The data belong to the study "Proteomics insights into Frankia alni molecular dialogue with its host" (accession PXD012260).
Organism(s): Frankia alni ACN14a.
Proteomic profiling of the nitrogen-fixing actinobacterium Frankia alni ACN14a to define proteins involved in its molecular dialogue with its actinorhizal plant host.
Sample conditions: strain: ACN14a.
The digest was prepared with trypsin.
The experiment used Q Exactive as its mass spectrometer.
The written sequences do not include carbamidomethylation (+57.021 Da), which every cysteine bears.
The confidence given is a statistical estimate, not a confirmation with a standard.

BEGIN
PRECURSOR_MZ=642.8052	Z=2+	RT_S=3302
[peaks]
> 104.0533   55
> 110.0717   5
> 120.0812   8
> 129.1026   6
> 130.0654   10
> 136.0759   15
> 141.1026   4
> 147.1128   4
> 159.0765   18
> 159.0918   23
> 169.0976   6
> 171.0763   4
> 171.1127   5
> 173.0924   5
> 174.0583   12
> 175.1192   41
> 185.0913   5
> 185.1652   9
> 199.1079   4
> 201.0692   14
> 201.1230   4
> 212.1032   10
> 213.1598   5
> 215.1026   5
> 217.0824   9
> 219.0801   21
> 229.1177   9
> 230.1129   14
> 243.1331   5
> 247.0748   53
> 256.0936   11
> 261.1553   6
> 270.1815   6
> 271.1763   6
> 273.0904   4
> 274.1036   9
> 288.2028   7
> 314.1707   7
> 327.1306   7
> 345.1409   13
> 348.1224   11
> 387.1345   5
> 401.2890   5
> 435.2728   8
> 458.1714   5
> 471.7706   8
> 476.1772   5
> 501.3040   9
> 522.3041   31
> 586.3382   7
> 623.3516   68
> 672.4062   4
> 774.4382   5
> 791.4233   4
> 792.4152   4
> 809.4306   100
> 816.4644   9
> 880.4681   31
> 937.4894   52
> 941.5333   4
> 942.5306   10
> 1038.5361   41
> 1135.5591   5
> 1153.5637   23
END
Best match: MDTGAWTSFIR 99%
Modified residues: none
Error: -0.8 ppm
Share of listed intensity explained: 75%
From protein: ABC transporter, substrate-binding protein (FRAAL1556, Q0RQG3)
Residues: 291-301
Species: Frankia alni
Precursor neutral mass: 1283.596 Da
Stretches of unproven order: none
Fragment matches: [(175.1192, "y1"), (288.2028, "y2"), (435.2728, "y3"), (522.3041, "y4"), (623.3516, "y5"), (809.4306, "y6"), (880.4681, "y7"), (937.4894, "y8"), (1038.5361, "y9"), (1153.5637, "y10"), (247.0748, "b2"), (348.1224, "b3"), (476.1772, "b5"), (271.1763, "y2-NH3"), (791.4233, "y6-H2O"), (1135.5591, "y10-H2O"), (387.1345, "b4-H2O"), (458.1714, "b5-H2O"), (219.0801, "a2"), (159.0765, "TG internal"), (212.1032, "TGA-H2O internal"), (217.0824, "DT internal"), (230.1129, "TGA internal"), (256.0936, "DTG-H2O internal"), (274.1036, "DTG internal"), (345.1409, "DTGA internal"), (104.0533, "imm. M"), (120.0812, "imm. F"), (159.0918, "imm. W")]